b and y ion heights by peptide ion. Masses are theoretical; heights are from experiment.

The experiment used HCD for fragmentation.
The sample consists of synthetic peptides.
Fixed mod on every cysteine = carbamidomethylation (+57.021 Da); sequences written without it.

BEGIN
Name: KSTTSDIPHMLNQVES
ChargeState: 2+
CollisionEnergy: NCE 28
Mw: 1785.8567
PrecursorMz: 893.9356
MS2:
216.134 = 9 [b(2)]
235.092 = 2 [y(2)]
317.182 = 5 [b(3)]
334.161 = 4 [y(3)]
418.230 = 5 [b(4)]
462.219 = 8 [y(4)]
484.246 = 22 [b(9)++]
505.262 = 5 [b(5)]
549.766 = 14 [b(10)++]
576.262 = 9 [y(5)]
606.308 = 13 [b(11)++]
620.289 = 36 [b(6)]
663.330 = 34 [b(12)++]
689.346 = 8 [y(6)]
727.359 = 100 [b(13)++]
733.373 = 79 [b(7)]
776.893 = 67 [b(14)++]
830.425 = 6 [b(8)]
841.414 = 62 [b(15)++]
957.446 = 7 [y(8)]
967.484 = 23 [b(9)]
1054.499 = 59 [y(9)]
1098.525 = 20 [b(10)]
1167.583 = 8 [y(10)]
1211.609 = 15 [b(11)]
1325.652 = 7 [b(12)]
END

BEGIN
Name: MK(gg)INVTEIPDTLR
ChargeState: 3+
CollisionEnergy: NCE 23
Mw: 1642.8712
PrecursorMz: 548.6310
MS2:
301.169 = 33 [y(5)++]
350.694 = 1 [b(5)++]
357.711 = 5 [y(6)++]
389.251 = 3 [y(3)]
401.218 = 6 [b(6)++]
465.739 = 12 [b(7)++]
472.756 = 2 [y(8)++]
504.278 = 3 [y(4)]
522.281 = 5 [b(8)++]
601.330 = 100 [y(5)]
700.381 = 10 [b(5)]
714.414 = 8 [y(6)]
801.429 = 4 [b(6)]
843.457 = 11 [y(7)]
930.471 = 40 [b(7)]
944.505 = 3 [y(8)]
1043.555 = 9 [b(8)]
END

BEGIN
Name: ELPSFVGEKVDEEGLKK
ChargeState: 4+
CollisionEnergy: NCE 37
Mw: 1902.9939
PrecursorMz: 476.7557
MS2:
147.113 = 79 [y(1)]
194.650 = 5 [y(3)++]
223.160 = 20 [y(4)++]
243.134 = 29 [b(2)]
275.208 = 62 [y(2)]
388.292 = 11 [y(3)]
409.716 = 8 [y(7)++]
445.313 = 54 [y(4)]
459.251 = 14 [y(8)++]
494.261 = 4 [b(9)++]
523.298 = 34 [y(9)++]
554.630 = 7 [y(15)+++]
574.356 = 30 [y(5)]
587.819 = 7 [y(10)++]
616.330 = 95 [y(11)++]
665.864 = 75 [y(12)++]
703.398 = 38 [y(6)]
730.377 = 10 [b(7)]
739.398 = 27 [y(13)++]
782.914 = 44 [y(14)++]
818.425 = 100 [y(7)]
917.494 = 67 [y(8)]
1045.589 = 19 [y(9)]
1086.583 = 4 [b(10)]
1174.631 = 5 [y(10)]
1231.653 = 30 [y(11)]
1330.721 = 6 [y(12)]
END

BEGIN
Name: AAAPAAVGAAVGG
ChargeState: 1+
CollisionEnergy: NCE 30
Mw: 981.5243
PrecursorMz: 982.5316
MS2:
214.119 = 5 [b(3)]
232.129 = 5 [y(3)]
311.171 = 36 [b(4)]
382.208 = 52 [b(5)]
453.246 = 85 [b(6)]
530.293 = 10 [y(7)]
552.314 = 70 [b(7)]
601.330 = 5 [y(8)]
609.336 = 90 [b(8)]
680.373 = 100 [b(9)]
751.410 = 82 [b(10)]
769.420 = 23 [y(10)]
840.457 = 5 [y(11)]
850.478 = 19 [b(11)]
907.500 = 6 [b(12)]
END

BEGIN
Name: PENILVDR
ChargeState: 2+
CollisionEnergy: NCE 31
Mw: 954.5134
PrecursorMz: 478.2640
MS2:
175.119 = 42 [y(1)]
227.103 = 47 [b(2)]
290.146 = 6 [y(2)]
341.146 = 42 [b(3)]
365.216 = 1 [y(6)++]
389.214 = 18 [y(3)]
454.230 = 10 [b(4)]
502.298 = 52 [y(4)]
567.314 = 5 [b(5)]
615.382 = 24 [y(5)]
729.425 = 100 [y(6)]
858.468 = 69 [y(7)]
END